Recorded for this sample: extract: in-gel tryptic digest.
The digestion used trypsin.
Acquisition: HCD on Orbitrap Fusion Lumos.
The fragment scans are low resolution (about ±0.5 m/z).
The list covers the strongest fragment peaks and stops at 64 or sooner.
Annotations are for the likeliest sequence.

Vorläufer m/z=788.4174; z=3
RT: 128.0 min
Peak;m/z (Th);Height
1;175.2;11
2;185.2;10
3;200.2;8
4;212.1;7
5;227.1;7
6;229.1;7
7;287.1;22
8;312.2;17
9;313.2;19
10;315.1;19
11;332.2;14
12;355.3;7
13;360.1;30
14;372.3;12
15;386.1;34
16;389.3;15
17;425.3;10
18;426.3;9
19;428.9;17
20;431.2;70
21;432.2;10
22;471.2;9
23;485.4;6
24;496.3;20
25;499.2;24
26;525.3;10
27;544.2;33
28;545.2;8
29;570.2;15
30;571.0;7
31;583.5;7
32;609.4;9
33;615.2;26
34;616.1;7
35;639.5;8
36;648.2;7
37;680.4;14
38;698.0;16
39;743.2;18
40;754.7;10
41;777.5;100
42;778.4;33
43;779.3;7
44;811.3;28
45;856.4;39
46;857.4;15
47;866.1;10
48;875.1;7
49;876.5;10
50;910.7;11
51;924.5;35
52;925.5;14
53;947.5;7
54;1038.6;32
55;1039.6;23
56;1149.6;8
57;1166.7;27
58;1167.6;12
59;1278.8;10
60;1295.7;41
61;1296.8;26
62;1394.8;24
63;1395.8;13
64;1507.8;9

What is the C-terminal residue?
Arginine, R.

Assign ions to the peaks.
y1 (175.2), y2 (312.2), y3 (425.3), y4 (496.3), y5 (609.4), y6 (680.4), y7 (777.5), y7^2+ (389.3), y8 (924.5), y9 (1038.6), y10 (1166.7), y11 (1295.7), y11^2+ (648.2), y12 (1394.8), y12^2+ (698.0), y13 (1507.8), y13^2+ (754.7), y14^2+ (811.3), y15^2+ (875.1), y16^2+ (910.7), b2 (360.1), b3 (431.2), b4 (544.2), b5 (615.2), b6 (743.2), b6^2+ (372.3), b7 (856.4), b7^2+ (428.9), b8^2+ (485.4), y10-NH3 (1149.6), y15-H2O^2+ (866.1), a2 (332.2), b3 iso1 (432.2), b4 iso1 (545.2), b5 iso1 (616.1), y7 iso1 (778.4), b7 iso1 (857.4), y8 iso1 (925.5), y9 iso1 (1039.6), y10 iso1 (1167.6), y11 iso1 (1296.8), y12 iso1 (1395.8)

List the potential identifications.
C[Nethylmaleimide]MALAQLLVEQNFPAIAIHR
Match probability: 0.99

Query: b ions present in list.
b2, b3, b4, b5, b6, b7 and b8.

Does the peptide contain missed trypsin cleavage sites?
No.

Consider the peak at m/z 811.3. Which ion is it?
Ion: y14^2+. m/z: 811.3. Corresponds to the last 14 residues (LLVEQNFPAIAIHR), charge 2+.